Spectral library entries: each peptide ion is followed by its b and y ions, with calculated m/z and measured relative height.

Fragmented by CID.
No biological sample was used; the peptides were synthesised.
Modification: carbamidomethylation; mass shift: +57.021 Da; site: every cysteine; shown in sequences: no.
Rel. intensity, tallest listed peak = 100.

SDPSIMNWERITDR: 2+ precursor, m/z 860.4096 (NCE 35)
290.146 1 y2
300.119 1 b3
391.194 1 y3
488.254 1 y7^2
500.235 1 b5
504.278 1 y4
545.275 1 y8^2
608.774 1 b10^2
610.796 1 y9^2
631.276 1 b6
660.379 1 y5
665.316 1 b11^2
667.338 1 y10^2
710.854 1 y11^2
715.840 1 b12^2
745.319 1 b7
759.380 100 y12^2
773.354 1 b13^2
789.421 1 y6
931.398 1 b8
975.501 1 y7
1060.440 1 b9
1089.544 1 y8
1216.542 1 b10
1220.584 1 y9
1329.626 1 b11
1333.668 1 y10
1420.700 1 y11
1430.673 1 b12
1517.753 1 y12
1545.700 2 b13

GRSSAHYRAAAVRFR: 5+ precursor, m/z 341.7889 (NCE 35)
175.119 3 y1
194.601 1 b4^2
199.435 1 b6^3
214.130 2 b2
230.119 1 b5^2
239.648 1 y3^2
240.482 1 y6^3
264.161 1 y7^3
289.182 1 y4^2
298.649 7 b6^2
301.162 1 b3
305.823 2 b8^3
316.195 3 y8^3
322.187 2 y2
324.701 5 y5^2
353.181 1 b10^3
360.219 4 y6^2
370.549 91 y9^3
376.860 3 b11^3
380.180 1 b7^2
388.194 11 b4
395.738 5 y7^2
409.883 1 b12^3
416.235 100 y10^3
439.914 17 y11^3
458.231 1 b8^2
459.231 13 b5
461.917 1 b13^3
468.925 5 y12^3
478.288 1 y3
493.749 1 b9^2
497.936 4 y13^3
510.939 1 b14^3
529.268 1 b10^2
555.320 1 y9^2
564.786 2 b11^2
577.357 1 y4
596.290 1 b6
614.321 1 b12^2
623.849 1 y10^2
746.400 1 y13^2

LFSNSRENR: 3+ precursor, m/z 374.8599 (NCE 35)
145.085 1 y2^2
175.119 1 y1
261.160 9 b2
287.656 1 y4^2
289.162 1 y2
331.172 2 y5^2
348.192 1 b3
353.188 7 b6^2
388.194 1 y6^2
417.709 1 b7^2
431.710 100 y7^2
462.235 1 b4
505.244 42 y8^2
549.267 1 b5
574.306 1 y4
661.338 1 y5
705.368 1 b6

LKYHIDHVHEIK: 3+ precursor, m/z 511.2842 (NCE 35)
147.113 1 y1
195.123 1 y3^2
203.128 1 b3^2
242.186 10 b2
260.197 19 y2
263.653 1 y4^2
271.658 1 b4^2
313.187 1 y5^2
328.200 1 b5^2
381.716 13 y6^2
385.713 3 b6^2
389.239 3 y3
405.250 3 b3
439.230 3 y7^2
454.243 3 b7^2
495.772 5 y8^2
503.777 6 b8^2
526.298 7 y4
542.309 2 b4
564.301 15 y9^2
572.307 7 b9^2
625.367 5 y5
636.828 100 b10^2
645.833 62 y10^2
655.393 2 b5
693.370 21 b11^2
709.881 8 y11^2
762.426 4 y6
770.420 7 b6
877.453 3 y7
907.478 1 b7
990.537 4 y8
1006.547 1 b8
1127.596 1 y9
1272.648 1 b10
1290.659 1 y10

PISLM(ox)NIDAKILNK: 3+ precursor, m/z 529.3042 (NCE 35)
211.144 5 b2
244.166 1 y4^2
261.156 2 y2
298.176 1 b3
308.213 1 y5^2
343.732 12 y6^2
374.240 2 y3
401.245 1 y7^2
411.260 1 b4
457.787 1 y8^2
487.324 5 y4
514.809 1 y9^2
558.296 2 b5
588.326 5 y10^2
606.836 1 b11^2
615.419 2 y5
644.868 4 y11^2
672.339 4 b6
686.456 3 y6
688.384 100 y12^2
720.400 1 b13^2
744.926 7 y13^2
785.423 1 b7
801.483 8 y7
900.450 5 b8
914.567 1 y8
971.487 1 b9
1028.610 1 y9
1099.582 1 b10
1175.645 1 y10
1212.666 1 b11
1288.729 1 y11
1325.750 1 b12

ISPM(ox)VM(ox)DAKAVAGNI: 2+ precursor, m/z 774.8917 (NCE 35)
246.145 2 y2
298.176 1 b3
303.166 2 y3
372.224 1 y8^2
374.203 8 y4
445.212 1 b4
473.272 2 y5
503.241 1 b9^2
503.255 1 y10^2
544.280 6 b5
544.309 6 y6
588.294 3 b11^2
623.812 5 b12^2
626.307 5 y12^2
652.323 4 b13^2
672.404 3 y7
674.834 100 y13^2
691.315 4 b6
709.344 11 b14^2
718.350 14 y14^2
743.441 19 y8
806.342 2 b7
858.468 2 y9
877.379 5 b8
1005.474 8 b9
1005.503 8 y10
1076.511 3 b10
1104.572 3 y11
1175.580 20 b11
1246.617 5 b12
1251.607 1 y12
1303.638 2 b13
1348.660 1 y13
1417.681 1 b14

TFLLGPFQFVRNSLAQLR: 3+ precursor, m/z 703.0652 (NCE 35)
244.153 1 y4^2
249.123 15 b2
288.203 1 y2
344.211 1 y6^2
362.207 22 b3
416.262 3 y3
475.292 16 b4
479.283 2 y8^2
487.299 12 y4
532.313 7 b5
600.383 4 y5
602.352 2 y10^2
629.366 2 b6
653.869 2 b11^2
666.381 2 y11^2
687.415 2 y6
710.890 2 b12^2
739.915 1 y12^2
754.406 6 b13^2
776.434 2 b7
788.441 29 y13^2
801.458 3 y7
810.948 9 b14^2
816.952 100 y14^2
846.467 2 b15^2
873.494 54 y15^2
904.493 2 b8
910.496 3 b16^2
930.036 60 y16^2
957.559 1 y8
967.038 2 b17^2
1056.627 1 y9
1150.630 1 b10
1203.696 1 y10